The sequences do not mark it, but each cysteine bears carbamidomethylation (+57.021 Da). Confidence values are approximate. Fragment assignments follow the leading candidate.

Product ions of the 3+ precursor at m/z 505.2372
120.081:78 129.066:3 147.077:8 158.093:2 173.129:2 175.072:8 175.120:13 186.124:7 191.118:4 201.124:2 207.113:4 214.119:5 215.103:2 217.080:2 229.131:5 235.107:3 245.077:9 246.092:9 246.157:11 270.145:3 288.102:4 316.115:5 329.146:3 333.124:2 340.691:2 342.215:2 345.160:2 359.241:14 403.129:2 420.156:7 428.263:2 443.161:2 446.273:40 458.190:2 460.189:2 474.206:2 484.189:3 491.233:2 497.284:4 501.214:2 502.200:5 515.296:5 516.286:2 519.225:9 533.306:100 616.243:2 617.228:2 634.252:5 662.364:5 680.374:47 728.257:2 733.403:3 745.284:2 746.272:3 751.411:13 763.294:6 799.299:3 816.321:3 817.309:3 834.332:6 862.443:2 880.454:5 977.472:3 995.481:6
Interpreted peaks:
- y1 +R, 175.120
- y2 +A, 246.157
- y3 +L, 359.241
- y4 +S, 446.273
- y5 +S, 533.306
- y6 +F, 680.374
- y6++, 340.691
- y7 +A, 751.411
- y8 +E, 880.454
- y9 +D, 995.481
- b2 +SS, 175.072
- b4 +MN, 420.156
- b5 +V, 519.225
- b6 +D, 634.252
- b7 +E, 763.294
- b8 +A, 834.332
- y1-NH3, 158.093
- y2-NH3, 229.131
- y3-NH3, 342.215
- y4-H2O, 428.263
- y5-H2O, 515.296
- y6-H2O, 662.364
- y7-H2O, 733.403
- y8-H2O, 862.443
- y9-H2O, 977.472
- b3-H2O, 288.102
- b4-NH3, 403.129
- b5-H2O, 501.214
- b5-NH3, 502.200
- b6-H2O, 616.243
- b6-NH3, 617.228
- b7-H2O, 745.284
- b7-NH3, 746.272
- b8-H2O, 816.321
- b8-NH3, 817.309
- a2, 147.077
- a5, 491.233
- internal SL-CO, 173.129
- internal NV-CO, 186.124
- internal SL, 201.124
- internal FS-CO, 207.113
- internal NV, 214.119
- internal VD, 215.103
- internal DE-CO, 217.080
- internal FS, 235.107
- internal DE, 245.077
- internal MN, 246.092
- internal DEA, 316.115
- internal NVD, 329.146
- internal SMN, 333.124
- internal MNV, 345.160
- internal NVDE, 458.190
- internal MNVD, 460.189
- F immonium, 120.081
Match: SSMNVDEAFSSLAR (prob. 99%)
PTMs: none | Calculated mass: 1512.6879 Da | Precursor error: +1.3 ppm | From protein: Ras-related protein Rab-13 (RAB13, P51153) | Residues: 154-167 | Species: Homo sapiens | Residues the ladder does not order: M3-N4

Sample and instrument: Sample species: Homo sapiens. The digesting enzyme was trypsin. Fragmentation | HCD.